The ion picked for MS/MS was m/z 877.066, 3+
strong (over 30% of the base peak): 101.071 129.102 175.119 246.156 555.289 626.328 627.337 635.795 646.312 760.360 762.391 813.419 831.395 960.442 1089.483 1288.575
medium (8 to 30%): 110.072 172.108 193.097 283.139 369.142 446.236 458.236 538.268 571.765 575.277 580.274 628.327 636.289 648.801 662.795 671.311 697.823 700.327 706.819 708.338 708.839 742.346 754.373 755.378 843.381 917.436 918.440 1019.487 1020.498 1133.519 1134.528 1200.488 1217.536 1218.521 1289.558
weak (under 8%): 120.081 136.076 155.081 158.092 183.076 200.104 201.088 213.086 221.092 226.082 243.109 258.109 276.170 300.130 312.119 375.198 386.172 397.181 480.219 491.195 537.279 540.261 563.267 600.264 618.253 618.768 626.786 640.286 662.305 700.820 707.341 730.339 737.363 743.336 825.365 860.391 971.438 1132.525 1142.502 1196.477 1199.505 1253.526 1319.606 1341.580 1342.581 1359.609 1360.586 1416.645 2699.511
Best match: KFEAEHTQGNQAAQEEANAEAEAR 0.99
Modified residues: none | Bonds covered: 16 of 23 | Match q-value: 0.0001 | Protein: V-type proton ATPase subunit G (vma-10, P78713) | Species: Neurospora crassa | Stretches of unproven order: K1-F2, E3-H6, T7-N10
Interpreted peaks: 101.071 -> immonium Q, 110.072 -> immonium H, 120.081 -> immonium F, 158.092 -> y1-NH3, 172.108 -> int. QA-CO, 175.119 -> y1, 183.076 -> int. EA-H2O, 200.104 -> int. QA, 201.088 -> int. EA, 243.109 -> int. NQ, 246.156 -> y2, 258.109 -> int. QE, 276.170 -> b2, 300.130 -> int. QGN, 375.198 -> y3, 446.236 -> y4, 458.236 -> b4-H2O, 571.765 -> b10^2+, 575.277 -> y5, 600.264 -> y11-H2O^2+, 626.786 -> b11-H2O^2+, 635.795 -> b11^2+, 646.312 -> y6, 662.305 -> b12-H2O^2+, 662.795 -> b12-NH3^2+, 671.311 -> b12^2+, 697.823 -> b13-H2O^2+, 742.346 -> b6, 743.336 -> y7-NH3, 760.360 -> y7, 831.395 -> y8, 960.442 -> y9, 1089.483 -> y10, 1217.536 -> y11, 1288.575 -> y12, 1342.581 -> y13-NH3, 1359.609 -> y13

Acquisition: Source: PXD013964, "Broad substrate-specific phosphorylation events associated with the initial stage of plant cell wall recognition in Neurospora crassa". This sample is of Neurospora crassa origin. Conditions of this sample: strain: FGSC 2489; genotype: wild type; medium: Vogel's salts, pre-grown on 2% sucrose; treatment: glucomannodextrins; dose: 2 mM; time: 2 minute. Cleaved with trypsin. Instrument used: Q Exactive.